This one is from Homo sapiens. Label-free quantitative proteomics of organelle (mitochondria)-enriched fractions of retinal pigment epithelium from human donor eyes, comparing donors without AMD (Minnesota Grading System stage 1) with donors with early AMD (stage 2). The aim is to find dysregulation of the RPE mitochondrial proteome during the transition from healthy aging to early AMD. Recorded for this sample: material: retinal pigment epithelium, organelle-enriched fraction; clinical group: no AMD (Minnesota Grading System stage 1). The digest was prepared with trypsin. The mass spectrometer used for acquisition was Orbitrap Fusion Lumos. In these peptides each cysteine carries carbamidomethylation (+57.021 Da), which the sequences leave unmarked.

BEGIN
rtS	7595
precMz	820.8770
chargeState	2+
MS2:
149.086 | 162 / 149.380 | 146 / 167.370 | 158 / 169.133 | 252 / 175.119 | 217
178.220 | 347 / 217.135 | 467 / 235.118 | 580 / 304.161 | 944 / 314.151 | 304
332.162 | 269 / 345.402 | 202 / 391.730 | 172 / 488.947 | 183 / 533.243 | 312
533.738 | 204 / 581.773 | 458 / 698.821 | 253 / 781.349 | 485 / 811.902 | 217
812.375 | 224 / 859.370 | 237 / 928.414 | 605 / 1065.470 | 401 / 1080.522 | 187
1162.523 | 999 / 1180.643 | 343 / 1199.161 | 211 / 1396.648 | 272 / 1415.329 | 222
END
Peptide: IMSFPHFYQADER (confidence 0.99)
Chemical formula: C75H105N19O21S
Theoretical neutral mass: 1639.7453 Da
Matched intensity: 68%
Cleavages seen: 8 of 12
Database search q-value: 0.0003
Protein: Lysosome membrane protein 2 (SCARB2, Q14108)
Organism: Homo sapiens
Precursor neutral mass: 1639.739 Da
Specificity: one end was not made by the enzyme
Residues the ladder does not order: I1-M2, Y8-D11
Peak identities:
175.119	y_1
217.135	a_2
235.118	PH internal
304.161	y_2
314.151	b_3-H2O
332.162	b_3
533.243	y_8^2+
581.773	y_9^2+
698.821	y_11^2+
781.349	y_6
812.375	precursor-NH3^2+
928.414	y_7
1065.470	y_8
1162.523	y_9
1396.648	y_11